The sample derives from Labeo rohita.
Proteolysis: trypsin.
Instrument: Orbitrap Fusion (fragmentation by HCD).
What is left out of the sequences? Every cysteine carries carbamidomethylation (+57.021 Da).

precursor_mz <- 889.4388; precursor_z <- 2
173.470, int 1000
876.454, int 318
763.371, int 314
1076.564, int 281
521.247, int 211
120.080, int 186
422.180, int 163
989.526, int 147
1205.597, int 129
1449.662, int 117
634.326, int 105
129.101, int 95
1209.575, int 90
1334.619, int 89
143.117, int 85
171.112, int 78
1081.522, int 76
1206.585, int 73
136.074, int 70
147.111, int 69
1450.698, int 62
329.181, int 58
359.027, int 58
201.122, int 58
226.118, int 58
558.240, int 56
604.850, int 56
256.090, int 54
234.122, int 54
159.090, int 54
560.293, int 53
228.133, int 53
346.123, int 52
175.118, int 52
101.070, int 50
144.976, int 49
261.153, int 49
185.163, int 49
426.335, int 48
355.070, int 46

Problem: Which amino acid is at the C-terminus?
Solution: R = arginine.

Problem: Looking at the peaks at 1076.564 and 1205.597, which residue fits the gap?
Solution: Gap: 129.033 | Match: glutamate (E) | Residue mass: 129.043

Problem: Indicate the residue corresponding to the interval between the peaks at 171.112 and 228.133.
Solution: The gap amounts to 57.021; the matching residue is glycine (G) at residue mass 57.021.

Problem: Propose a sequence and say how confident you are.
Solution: GLGTDEESLIEIVCSR
Probability: 99%

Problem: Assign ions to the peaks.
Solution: a2+ (143.12) | b2+ (171.11) | y1+ (175.12) | int SL (201.12) | b3+ (228.13) | b4+ (329.18) | int TDE (346.12) | y3+ (422.18) | y4+ (521.25) | y5+ (634.33) | y6+ (763.37) | y7+ (876.45) | y8+ (989.53) | y9+ (1076.56) | y10+ (1205.60) | y12+ (1449.66)

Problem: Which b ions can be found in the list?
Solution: b2, b3 and b4.

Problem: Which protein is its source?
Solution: Annexin (H4Q32_018301, A0ABQ8LD50), residues 118 to 133.